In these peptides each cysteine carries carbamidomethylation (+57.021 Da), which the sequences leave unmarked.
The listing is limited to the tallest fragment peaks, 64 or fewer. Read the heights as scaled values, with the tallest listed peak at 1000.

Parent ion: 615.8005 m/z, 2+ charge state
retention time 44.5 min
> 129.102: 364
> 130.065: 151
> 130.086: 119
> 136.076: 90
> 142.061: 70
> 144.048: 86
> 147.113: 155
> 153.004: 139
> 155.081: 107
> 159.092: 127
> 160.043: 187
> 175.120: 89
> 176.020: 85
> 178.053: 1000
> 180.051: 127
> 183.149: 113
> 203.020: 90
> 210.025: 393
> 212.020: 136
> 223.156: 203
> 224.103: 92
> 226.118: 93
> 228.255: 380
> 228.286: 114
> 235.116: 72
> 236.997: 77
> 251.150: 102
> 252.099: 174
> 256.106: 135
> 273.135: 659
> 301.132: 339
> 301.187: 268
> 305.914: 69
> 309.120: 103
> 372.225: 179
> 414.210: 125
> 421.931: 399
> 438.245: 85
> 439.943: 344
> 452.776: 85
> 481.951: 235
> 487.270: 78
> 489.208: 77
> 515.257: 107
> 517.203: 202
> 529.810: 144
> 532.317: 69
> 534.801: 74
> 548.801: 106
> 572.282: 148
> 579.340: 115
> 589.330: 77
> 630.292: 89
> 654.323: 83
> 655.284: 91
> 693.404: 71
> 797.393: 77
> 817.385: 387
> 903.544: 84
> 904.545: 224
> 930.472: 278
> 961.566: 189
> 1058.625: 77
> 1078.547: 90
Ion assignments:
147.113	y1 +K
301.187	y3 +PG
438.245	y4 +H
654.323	y6 +SE
817.385	y7 +Y
930.472	y8 +I
301.132	b2 +NW
414.210	b3 +I
129.102	y1-H2O
130.086	y1-NH3
273.135	a2
517.203	int(YSEH)
136.076	imm. Y
159.092	imm. W
Putative peptide: NWIYSEHPGK [very high]
Precursor mass error: +2.9 ppm
Explained intensity: 30%
Backbone bonds with an ion: 6 of 9
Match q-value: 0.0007
Precursor neutral mass: 1229.586 Da
Order not fixed by the main ion series: N1-W2, S5-E6, P8-G9

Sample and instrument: The sample under study is from Temnothorax nylanderi. The study asks how the cestode Anomotaenia brevis changes its ant intermediate host Temnothorax nylanderi, which lives longer and changes behaviour and colour when infected. Haemolymph proteomes of infected ants and uninfected ants were compared to find parasite-secreted proteins and shifts in host proteins. The proteins had been digested by trypsin. These are HCD spectra acquired on Q Exactive HF.